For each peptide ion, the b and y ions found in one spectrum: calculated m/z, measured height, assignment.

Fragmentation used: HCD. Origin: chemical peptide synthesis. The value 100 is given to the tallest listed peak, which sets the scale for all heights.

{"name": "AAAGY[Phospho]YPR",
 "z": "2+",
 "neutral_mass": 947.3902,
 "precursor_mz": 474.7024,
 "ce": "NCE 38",
 "ms2": [[136.074, 20, "imm(Y)"], [143.081, 80, "b2"], [175.119, 67, "y1"], [272.172, 39, "y2"], [368.147, 14, "y5 2+"], [435.235, 17, "y3"], [678.265, 24, "y4"], [735.286, 100, "y5"], [806.323, 78, "y6"]]}

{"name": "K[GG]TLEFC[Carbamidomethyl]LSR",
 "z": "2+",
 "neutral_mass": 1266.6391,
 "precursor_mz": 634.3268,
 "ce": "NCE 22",
 "ms2": [[175.119, 8, "y1"], [262.151, 14, "y2"], [344.193, 37, "b2"], [375.235, 8, "y3"], [457.277, 26, "b3"], [535.266, 22, "y4"], [586.320, 34, "b4"], [682.334, 47, "y5"], [733.388, 18, "b5"], [811.377, 48, "y6"], [924.461, 100, "y7"], [1006.503, 13, "b7"], [1025.508, 20, "y8"], [1093.535, 7, "b8"]]}

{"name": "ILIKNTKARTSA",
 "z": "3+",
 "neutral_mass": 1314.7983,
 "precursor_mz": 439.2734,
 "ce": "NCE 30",
 "ms2": [[227.175, 15, "b2"], [367.711, 2, "y7 2+"], [424.733, 8, "y8 2+"], [434.236, 4, "y4"], [488.780, 52, "y9 2+"], [505.273, 19, "y5"], [545.322, 100, "y10 2+"], [601.864, 78, "y11 2+"], [633.368, 7, "y6"], [734.416, 9, "y7"], [848.458, 25, "y8"], [976.553, 6, "y9"]]}